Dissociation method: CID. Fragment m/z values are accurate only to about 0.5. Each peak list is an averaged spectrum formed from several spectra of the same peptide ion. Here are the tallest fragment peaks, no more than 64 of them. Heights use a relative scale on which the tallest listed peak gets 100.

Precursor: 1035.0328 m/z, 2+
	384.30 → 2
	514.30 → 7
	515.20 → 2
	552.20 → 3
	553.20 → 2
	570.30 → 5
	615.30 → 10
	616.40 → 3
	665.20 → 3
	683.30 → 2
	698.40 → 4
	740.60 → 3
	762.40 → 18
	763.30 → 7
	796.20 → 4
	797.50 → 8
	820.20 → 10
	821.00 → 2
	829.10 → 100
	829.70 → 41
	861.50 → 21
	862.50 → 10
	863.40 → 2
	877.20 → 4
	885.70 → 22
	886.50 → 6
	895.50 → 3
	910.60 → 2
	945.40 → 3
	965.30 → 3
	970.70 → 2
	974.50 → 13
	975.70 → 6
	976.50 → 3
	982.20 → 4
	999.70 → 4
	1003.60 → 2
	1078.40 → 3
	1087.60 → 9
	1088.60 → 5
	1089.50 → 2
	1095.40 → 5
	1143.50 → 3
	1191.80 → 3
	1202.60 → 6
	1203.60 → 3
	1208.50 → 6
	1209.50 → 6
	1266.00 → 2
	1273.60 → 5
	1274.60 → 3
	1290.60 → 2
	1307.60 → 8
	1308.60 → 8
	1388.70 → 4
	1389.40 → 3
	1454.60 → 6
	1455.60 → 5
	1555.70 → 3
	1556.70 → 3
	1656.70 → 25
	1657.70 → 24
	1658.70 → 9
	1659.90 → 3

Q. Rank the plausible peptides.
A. GEILPGNDADLLVM(+15.99)TPELR (99%)

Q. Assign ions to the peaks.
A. 514.30 (y(4)), 515.20 (y(4) 13C), 615.30 (y(5)), 616.40 (y(5) 13C), 762.40 (y(6)), 763.30 (y(6) 13C), 796.20 (b(8)), 829.10 (y(15)^2+), 861.50 (y(7)), 862.50 (y(7) 13C), 885.70 (y(16)^2+), 965.30 (b(10)-NH3), 974.50 (y(8)), 1078.40 (b(11)-NH3), 1087.60 (y(9)), 1088.60 (y(9) 13C), 1095.40 (b(11)), 1202.60 (y(10)), 1203.60 (y(10) 13C), 1208.50 (b(12)), 1273.60 (y(11)), 1274.60 (y(11) 13C), 1290.60 (b(13)-NH3), 1307.60 (b(13)), 1308.60 (b(13) 13C), 1388.70 (y(12)), 1454.60 (b(14)), 1455.60 (b(14) 13C), 1555.70 (b(15)), 1556.70 (b(15) 13C), 1656.70 (y(15)), 1657.70 (y(15) 13C)

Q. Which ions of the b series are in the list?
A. b8, b11, b12, b13, b14 and b15.